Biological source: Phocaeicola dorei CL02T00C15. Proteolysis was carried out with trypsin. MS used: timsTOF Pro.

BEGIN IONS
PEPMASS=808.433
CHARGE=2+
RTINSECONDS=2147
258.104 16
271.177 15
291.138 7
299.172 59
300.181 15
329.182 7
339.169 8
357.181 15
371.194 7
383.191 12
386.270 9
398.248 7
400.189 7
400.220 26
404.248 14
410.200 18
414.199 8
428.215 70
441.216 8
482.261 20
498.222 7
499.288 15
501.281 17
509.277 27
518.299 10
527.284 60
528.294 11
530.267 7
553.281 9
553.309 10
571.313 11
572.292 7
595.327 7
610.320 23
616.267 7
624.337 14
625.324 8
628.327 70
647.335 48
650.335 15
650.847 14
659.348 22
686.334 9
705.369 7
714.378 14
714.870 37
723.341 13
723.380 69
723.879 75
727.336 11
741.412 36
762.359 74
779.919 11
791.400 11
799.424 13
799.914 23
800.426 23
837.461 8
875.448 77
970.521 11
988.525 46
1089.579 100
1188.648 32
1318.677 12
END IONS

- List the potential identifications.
  GLQEVTILDENKEK (99%)

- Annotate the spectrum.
  271.177,a3
299.172,b3
371.194,int. LQE
400.220,a4
404.248,y3
410.200,b4-H2O
428.215,b4
499.288,a5
509.277,b5-H2O
518.299,y4
527.284,b5
610.320,b6-H2O
628.327,b6
647.335,y5
650.335,y11-H2O++
650.847,y11-NH3++
659.348,y11++
714.378,y12-H2O++
714.870,y12-NH3++
723.380,y12++
723.879,y12++ M+1
741.412,b7
762.359,y6
779.919,y13++
799.424,precursor-H2O++
799.914,precursor-NH3++
837.461,b8-NH3
875.448,y7
970.521,y8-H2O
988.525,y8
1089.579,y9
1188.648,y10